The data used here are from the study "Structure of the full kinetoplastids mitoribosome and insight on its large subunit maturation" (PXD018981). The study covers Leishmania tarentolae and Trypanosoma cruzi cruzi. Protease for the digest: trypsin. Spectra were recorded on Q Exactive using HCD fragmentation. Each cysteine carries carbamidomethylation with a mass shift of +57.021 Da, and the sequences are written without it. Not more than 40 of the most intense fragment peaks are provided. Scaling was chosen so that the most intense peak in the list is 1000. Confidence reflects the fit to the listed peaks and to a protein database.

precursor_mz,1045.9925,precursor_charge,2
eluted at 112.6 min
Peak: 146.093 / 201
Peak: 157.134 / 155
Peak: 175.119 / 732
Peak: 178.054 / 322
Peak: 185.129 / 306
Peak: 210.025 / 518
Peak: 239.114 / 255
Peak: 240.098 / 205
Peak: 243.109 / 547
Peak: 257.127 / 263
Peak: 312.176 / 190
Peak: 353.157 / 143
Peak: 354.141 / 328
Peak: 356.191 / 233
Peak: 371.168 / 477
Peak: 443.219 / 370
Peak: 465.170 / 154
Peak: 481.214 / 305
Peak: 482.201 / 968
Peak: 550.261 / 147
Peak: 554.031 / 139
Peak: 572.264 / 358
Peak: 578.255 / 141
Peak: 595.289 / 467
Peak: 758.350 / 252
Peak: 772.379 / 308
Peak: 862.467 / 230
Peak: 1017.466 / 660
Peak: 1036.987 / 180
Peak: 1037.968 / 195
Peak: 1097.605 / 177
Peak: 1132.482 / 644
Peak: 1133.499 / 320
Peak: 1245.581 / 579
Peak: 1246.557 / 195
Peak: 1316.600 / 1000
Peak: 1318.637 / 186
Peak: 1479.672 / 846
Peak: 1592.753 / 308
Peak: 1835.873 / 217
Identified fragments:
y(1) +R 175.119
y(2) +H 312.176
y(3) +M 443.219
y(4) +E 572.264
y(6) +SI 772.379
y(8) +NM 1017.466
y(9) +D 1132.482
y(10) +L 1245.581
y(11) +A 1316.600
y(12) +Y 1479.672
y(13) +L 1592.753
b(2) +QQ 257.127
b(3) +N 371.168
b(2)-18 239.114
b(2)-17 240.098
b(3)-18 353.157
b(3)-17 354.141
b(4)-18 481.214
b(4)-17 482.201
b(5)-17 595.289
b(6)-17 758.350
p-18^2 1036.987
int AL-28 157.134
int AL 185.129
int QN 243.109
int NQL 356.191
First choice: QQNQLYALDNMSIEMHR [very high, 99%]
Mods: none
Mass error: +1.5 ppm
Species: Leishmania tarentolae
Order not fixed by the main ion series: N10-M11, S12-I13